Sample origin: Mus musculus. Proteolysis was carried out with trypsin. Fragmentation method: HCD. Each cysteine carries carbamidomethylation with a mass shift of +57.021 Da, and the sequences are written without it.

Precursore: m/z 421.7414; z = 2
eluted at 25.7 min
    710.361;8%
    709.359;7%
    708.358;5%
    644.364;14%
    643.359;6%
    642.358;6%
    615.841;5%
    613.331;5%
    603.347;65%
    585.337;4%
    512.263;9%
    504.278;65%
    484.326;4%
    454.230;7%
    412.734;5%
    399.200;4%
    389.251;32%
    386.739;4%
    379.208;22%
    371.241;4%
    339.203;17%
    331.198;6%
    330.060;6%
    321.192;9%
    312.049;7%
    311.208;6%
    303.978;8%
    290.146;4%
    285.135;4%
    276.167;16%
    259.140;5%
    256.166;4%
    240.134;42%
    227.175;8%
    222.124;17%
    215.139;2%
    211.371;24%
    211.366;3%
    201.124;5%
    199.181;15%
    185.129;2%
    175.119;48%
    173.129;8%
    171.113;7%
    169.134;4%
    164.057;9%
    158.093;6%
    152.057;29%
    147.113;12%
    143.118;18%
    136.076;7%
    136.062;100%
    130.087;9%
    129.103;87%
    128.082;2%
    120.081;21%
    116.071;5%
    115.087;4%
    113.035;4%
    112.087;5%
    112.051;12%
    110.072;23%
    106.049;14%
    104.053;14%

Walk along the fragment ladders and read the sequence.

The 2+ precursor ion, m/z 421.7414, has neutral mass 841.468 Da.

Take water plus a proton (19.018) as the start and read the y series from the C-terminus:
y1 175.119: +156.101 = R
y2 276.167: +101.048 = T
y3 389.251: +113.084 = L/I
y4 504.278: +115.027 = D
y5 603.347: +99.069 = V
Final y -> MH+: 239.13 = an unassigned stretch

b series, read from the N-terminus, beginning at a proton (1.007):
b ion 240.134: +239.127 = an unassigned stretch
b ion 339.203: +99.069 = V
b ion 454.230: +115.027 = D
Last b ion to whole peptide (MH+, less water): 370.23 = an unassigned stretch

What the steps support is [gap 239.127]VDLTR; they leave the rest open. Each L may be isoleucine.

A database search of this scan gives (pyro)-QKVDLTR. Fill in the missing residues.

(pyro)-QK weighs 239.127, for the gap of 239.127.
The peptide's calculated mass is 841.466 Da.

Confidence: 99%
Peak assignments: {"112.087": "imm R-NH3", "158.093": "y1-NH3", "175.119": "y1", "222.124": "b2-H2O", "240.134": "b2", "259.140": "y2-NH3", "276.167": "y2", "311.208": "a3", "321.192": "b3-H2O", "339.203": "b3", "371.241": "y3-H2O", "389.251": "y3", "412.734": "prec-H2O 2+", "454.230": "b4", "504.278": "y4", "585.337": "y5-H2O", "603.347": "y5"}